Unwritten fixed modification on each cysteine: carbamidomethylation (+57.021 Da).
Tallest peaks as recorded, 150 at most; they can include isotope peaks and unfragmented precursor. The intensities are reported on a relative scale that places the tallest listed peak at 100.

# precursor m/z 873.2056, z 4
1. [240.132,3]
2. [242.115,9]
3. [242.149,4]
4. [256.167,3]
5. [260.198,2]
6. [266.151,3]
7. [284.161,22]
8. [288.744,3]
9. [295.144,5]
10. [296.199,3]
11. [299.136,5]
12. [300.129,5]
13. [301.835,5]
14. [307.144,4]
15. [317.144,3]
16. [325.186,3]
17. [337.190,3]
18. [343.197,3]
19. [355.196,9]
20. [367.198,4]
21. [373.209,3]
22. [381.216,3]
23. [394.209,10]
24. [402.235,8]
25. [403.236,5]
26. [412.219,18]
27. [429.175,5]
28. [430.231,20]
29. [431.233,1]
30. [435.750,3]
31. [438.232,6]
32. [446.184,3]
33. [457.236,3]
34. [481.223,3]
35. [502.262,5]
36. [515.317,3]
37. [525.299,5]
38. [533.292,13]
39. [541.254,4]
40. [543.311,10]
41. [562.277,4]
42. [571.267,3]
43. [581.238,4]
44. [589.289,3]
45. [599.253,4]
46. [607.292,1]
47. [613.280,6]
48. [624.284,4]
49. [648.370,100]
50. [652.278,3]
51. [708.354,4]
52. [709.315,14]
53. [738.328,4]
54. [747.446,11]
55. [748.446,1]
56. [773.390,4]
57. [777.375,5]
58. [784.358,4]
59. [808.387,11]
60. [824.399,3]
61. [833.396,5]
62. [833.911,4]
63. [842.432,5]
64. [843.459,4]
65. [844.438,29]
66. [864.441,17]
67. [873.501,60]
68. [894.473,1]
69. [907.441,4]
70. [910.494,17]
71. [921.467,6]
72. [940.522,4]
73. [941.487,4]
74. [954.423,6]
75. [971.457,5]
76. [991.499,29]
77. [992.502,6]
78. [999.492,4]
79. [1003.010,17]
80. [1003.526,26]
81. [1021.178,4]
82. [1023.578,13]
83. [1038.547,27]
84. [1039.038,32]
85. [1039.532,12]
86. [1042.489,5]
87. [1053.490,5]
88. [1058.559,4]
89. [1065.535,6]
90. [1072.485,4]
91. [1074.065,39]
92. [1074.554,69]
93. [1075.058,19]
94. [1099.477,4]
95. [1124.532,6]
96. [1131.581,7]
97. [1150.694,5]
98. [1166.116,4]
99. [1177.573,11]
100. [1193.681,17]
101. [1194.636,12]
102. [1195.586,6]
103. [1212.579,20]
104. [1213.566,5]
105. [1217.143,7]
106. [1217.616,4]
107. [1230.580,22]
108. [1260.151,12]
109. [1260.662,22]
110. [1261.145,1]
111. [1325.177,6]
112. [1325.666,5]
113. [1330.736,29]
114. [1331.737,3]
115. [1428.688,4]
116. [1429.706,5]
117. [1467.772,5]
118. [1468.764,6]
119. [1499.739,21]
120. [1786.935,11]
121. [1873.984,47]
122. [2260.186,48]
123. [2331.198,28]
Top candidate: ISTAGLGGGQESTAIAAMSTFAHHGIIYVPLGYAK
Match probability: 0.99
Modified residues: none; Molecular formula: C157H245N41O47S; Calculated monoisotopic mass: 3488.7762 Da; Mass error: +4.9 ppm; Explained intensity: 52%; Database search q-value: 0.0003; Protein: Flavodoxin-like domain-containing protein (SMACR_00501, A0A8S8ZX84); Protein positions: 115-149; Organism: Sordaria macrospora; Stretches of unproven order: I1-A4, G7-Q10, S12-T13, F21-H23, P30-L31, Y33-K35
Fragment assignments:
* 242.149 = AGL internal
* 256.167 = AIA internal
* 284.161 = b3-H2O
* 300.129 = GGGQ internal
* 317.144 = STAG internal
* 343.197 = TAGL internal
* 355.196 = b4-H2O
* 373.209 = b4
* 381.216 = y3
* 402.235 = a5
* 412.219 = b5-H2O
* 430.231 = b5
* 431.233 = b5 isotope
* 438.232 = y4
* 446.184 = QEST internal
* 502.262 = PLGYA internal
* 515.317 = a6
* 525.299 = b6-H2O
* 543.311 = b6
* 648.370 = y6
* 747.446 = y7
* 748.446 = y7 isotope
* 842.432 = b10
* 843.459 = y15^2+
* 910.494 = y8
* 971.457 = b11
* 1003.010 = y18^2+
* 1023.578 = y9
* 1038.547 = y19^2+
* 1065.535 = y20-NH3^2+
* 1074.065 = y20^2+
* 1166.116 = y22^2+
* 1177.573 = b25^2+
* 1193.681 = y11
* 1212.579 = b14-H2O
* 1213.566 = b14-NH3
* 1230.580 = b14
* 1260.151 = y24^2+
* 1260.662 = y24^2+ isotope
* 1330.736 = y12
* 1331.737 = y12 isotope
* 1467.772 = b17-H2O
* 1468.764 = b17-H2O isotope
* 1786.935 = y16
* 1873.984 = y17
* 2260.186 = y21
* 2331.198 = y22

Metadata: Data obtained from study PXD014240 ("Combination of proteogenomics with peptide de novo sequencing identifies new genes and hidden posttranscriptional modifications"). Organism of origin: Sordaria macrospora. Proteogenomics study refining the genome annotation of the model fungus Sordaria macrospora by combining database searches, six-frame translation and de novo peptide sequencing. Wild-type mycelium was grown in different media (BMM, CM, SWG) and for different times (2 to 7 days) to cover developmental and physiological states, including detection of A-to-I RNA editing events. The digesting enzyme was trypsin.